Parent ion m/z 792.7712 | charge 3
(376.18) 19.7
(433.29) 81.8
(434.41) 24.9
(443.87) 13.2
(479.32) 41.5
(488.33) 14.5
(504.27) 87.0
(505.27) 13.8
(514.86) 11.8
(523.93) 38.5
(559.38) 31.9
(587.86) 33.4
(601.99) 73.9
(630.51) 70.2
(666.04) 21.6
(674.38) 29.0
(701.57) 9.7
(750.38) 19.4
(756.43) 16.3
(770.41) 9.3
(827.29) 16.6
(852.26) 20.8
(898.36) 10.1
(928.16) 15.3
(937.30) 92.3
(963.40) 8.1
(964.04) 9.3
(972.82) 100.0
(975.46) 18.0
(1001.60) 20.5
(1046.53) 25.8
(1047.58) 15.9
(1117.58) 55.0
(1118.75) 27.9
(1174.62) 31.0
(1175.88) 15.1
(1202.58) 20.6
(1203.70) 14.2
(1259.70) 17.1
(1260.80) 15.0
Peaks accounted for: b19++ at 972.82, b18++ at 937.30, y3 at 504.27, y2 at 433.29, y9++ at 601.99, y10++ at 630.51, b11 at 1117.58, b10++ at 523.93, b12++ at 587.86, b11++ at 559.38, b12 at 1174.62, y4 at 674.38, b11 M+1 at 1118.75, b10 at 1046.53, y2 M+1 at 434.41, y11++ at 666.04, b17++ at 852.26, y9 at 1202.58, y1 at 376.18, b9 at 975.46, y10 at 1259.70, b10 M+1 at 1047.58, b18-H2O++ at 928.16, y10 M+1 at 1260.80, b9++ at 488.33, y9 M+1 at 1203.70, y3 M+1 at 505.27, b10-H2O++ at 514.86, y12++ at 701.57, y5-NH3 at 770.41
What it could be: {"[+229.1629]-VASGSTATAAAGPSC[+57.0215]ALK[+42.0106]AGK[+229.1629]": "90%"}
Modified residues: a TMT 6/10/11-plex tag on the N-terminus, carbamidomethylation on C15, acetylation on K18 and a TMT 6/10/11-plex tag on K21
Calculated mass: 2375.2884 Da
Precursor error: +1.4 ppm
Share of listed intensity explained: 86%
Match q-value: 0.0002
From protein: DNA-binding protein inhibitor ID-1 (ID1, P41134)
Protein positions: 3-23
Species: Homo sapiens

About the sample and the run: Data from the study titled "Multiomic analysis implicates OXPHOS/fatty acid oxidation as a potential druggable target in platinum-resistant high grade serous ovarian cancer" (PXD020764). Species sampled: Homo sapiens. The sample: material: cells; health: high grade serous ovarian cancer; extract: acetyl-lysine peptide enrichment (acetylome); multiplexed conditions: cell line pairs (platinum-sensitive and resistant), carboplatin 8 h, 24 h or vehicle, plus bridge channel. enzyme=trypsin. Fragmentation was carried out by CID, with Orbitrap Fusion as the instrument. The fragment scans are low resolution (about ±0.5 m/z).